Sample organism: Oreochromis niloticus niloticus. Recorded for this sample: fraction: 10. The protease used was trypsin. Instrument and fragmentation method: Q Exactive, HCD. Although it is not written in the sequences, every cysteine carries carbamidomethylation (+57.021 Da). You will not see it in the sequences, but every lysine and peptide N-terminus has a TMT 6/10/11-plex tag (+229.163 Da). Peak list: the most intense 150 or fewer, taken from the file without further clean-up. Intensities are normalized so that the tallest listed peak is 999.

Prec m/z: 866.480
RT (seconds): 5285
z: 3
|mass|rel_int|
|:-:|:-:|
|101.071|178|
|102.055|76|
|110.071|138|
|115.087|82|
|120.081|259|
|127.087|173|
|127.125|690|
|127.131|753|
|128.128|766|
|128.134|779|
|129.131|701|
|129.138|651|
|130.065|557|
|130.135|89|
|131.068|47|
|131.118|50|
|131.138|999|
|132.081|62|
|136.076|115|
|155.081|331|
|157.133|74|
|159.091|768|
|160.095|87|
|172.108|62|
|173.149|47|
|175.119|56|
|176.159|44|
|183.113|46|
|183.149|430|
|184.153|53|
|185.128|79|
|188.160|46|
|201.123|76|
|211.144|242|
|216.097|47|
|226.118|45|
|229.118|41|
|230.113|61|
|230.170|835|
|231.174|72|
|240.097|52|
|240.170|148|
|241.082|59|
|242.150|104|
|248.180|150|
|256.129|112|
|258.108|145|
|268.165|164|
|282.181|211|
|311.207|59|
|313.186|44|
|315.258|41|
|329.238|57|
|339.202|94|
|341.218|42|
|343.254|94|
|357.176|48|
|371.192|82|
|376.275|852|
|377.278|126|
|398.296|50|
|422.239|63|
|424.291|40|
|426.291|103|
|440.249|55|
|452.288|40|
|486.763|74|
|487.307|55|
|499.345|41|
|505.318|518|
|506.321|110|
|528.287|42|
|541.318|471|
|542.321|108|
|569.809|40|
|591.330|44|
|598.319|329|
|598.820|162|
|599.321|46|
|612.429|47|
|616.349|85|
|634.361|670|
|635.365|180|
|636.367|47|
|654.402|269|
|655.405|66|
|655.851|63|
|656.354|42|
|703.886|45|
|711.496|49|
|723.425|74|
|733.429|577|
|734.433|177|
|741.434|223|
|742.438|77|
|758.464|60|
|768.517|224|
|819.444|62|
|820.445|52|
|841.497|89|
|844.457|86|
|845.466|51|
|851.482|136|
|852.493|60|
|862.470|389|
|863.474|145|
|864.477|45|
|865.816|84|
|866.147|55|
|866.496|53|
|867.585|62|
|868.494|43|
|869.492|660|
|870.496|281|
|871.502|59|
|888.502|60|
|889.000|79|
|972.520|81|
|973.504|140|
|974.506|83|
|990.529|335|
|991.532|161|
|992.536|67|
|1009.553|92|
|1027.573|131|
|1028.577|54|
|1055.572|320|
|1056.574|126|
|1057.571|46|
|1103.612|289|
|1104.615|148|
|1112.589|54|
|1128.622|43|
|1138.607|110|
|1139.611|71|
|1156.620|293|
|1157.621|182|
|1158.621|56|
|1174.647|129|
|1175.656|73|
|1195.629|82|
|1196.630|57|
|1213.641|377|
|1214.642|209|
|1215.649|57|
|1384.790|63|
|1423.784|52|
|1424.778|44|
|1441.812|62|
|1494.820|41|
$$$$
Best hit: PVDLSQWTGPLALQEVEEK
How sure: 99%
Modified residues: only the fixed ones
Molecular formula: C112[13C]8H191N25[15N]2O36
From protein: Phosphatidylethanolamine binding protein 1 (pebp1, I3JWN9)
Taxon: Oreochromis niloticus
Marked peaks:
m/z 131.138: reporter ion
m/z 376.275: y_1
m/z 230.170: cleaved tag
m/z 128.134: reporter ion
m/z 159.091: imm. W
m/z 128.128: reporter ion
m/z 127.131: reporter ion
m/z 129.131: reporter ion
m/z 127.125: reporter ion
m/z 634.361: y_3
m/z 869.492: b_6
m/z 129.138: reporter ion
m/z 733.429: y_4
m/z 505.318: y_2
m/z 541.318: b_3
m/z 183.149: internal PL-28
m/z 862.470: y_5
m/z 1213.641: b_9
m/z 990.529: y_6
m/z 155.081: internal GP
m/z 1055.572: b_7
m/z 1156.620: b_8
m/z 1103.612: y_7
m/z 870.496: b_6 isotope
m/z 654.402: b_4
m/z 211.144: internal PL
m/z 741.434: b_5
m/z 282.181: internal PLA
m/z 1214.642: b_9 isotope
m/z 1157.621: b_8 isotope
m/z 635.365: y_3 isotope
m/z 101.071: imm. Q
m/z 734.433: y_4 isotope
m/z 127.087: internal GP-28
m/z 268.165: internal GPL
m/z 991.532: y_6 isotope
m/z 1104.615: y_7 isotope
m/z 258.108: internal QE
m/z 863.474: y_5 isotope
m/z 973.504: y_6-17
m/z 851.482: b_6-18
m/z 1027.573: a_7
m/z 1174.647: y_8
m/z 377.278: y_1 isotope
m/z 1056.574: b_7 isotope
m/z 256.129: internal TGP
m/z 1138.607: b_8-18
m/z 506.321: y_2 isotope
m/z 542.321: b_3 isotope
m/z 242.150: internal LQ
m/z 426.291: b_2
m/z 339.202: internal GPLA
m/z 130.135: reporter ion
m/z 841.497: a_6
m/z 160.095: imm. W isotope
m/z 844.457: y_5-18
m/z 616.349: y_3-18
m/z 974.506: y_6-17 isotope
m/z 371.192: internal LQE
m/z 1195.629: b_9-18
m/z 972.520: y_15^2
m/z 185.128: internal LA
m/z 742.438: b_5 isotope
m/z 201.123: internal LS
m/z 102.055: imm. E
m/z 723.425: b_5-18
m/z 157.133: internal LA-28
m/z 486.763: y_6-18^2
m/z 1175.656: y_8 isotope
m/z 231.174: cleaved tag isotope
m/z 1139.611: b_8-18 isotope
m/z 992.536: y_6 2nd isotope
m/z 655.405: b_4 isotope
m/z 1384.790: y_10
m/z 1441.812: y_11
m/z 230.113: internal QE-28
m/z 852.493: b_6-18 isotope
m/z 871.502: b_6 2nd isotope
m/z 1215.649: b_9 2nd isotope
m/z 1196.630: b_9-18 isotope
m/z 1158.621: b_8 2nd isotope
m/z 487.307: y_2-18
m/z 1028.577: a_7 isotope
m/z 184.153: internal PL-28 isotope
m/z 1423.784: b_11
m/z 240.097: internal QE-18
m/z 845.466: y_5-18 isotope
m/z 398.296: a_2
m/z 357.176: internal QEV
m/z 636.367: y_3 2nd isotope
m/z 216.097: internal SQ
m/z 183.113: internal LS-18
m/z 1057.571: b_7 2nd isotope
m/z 864.477: y_5 2nd isotope
m/z 1424.778: b_11 isotope
m/z 313.186: internal ALQ
m/z 1128.622: a_8
m/z 229.118: internal DL
m/z 1494.820: b_12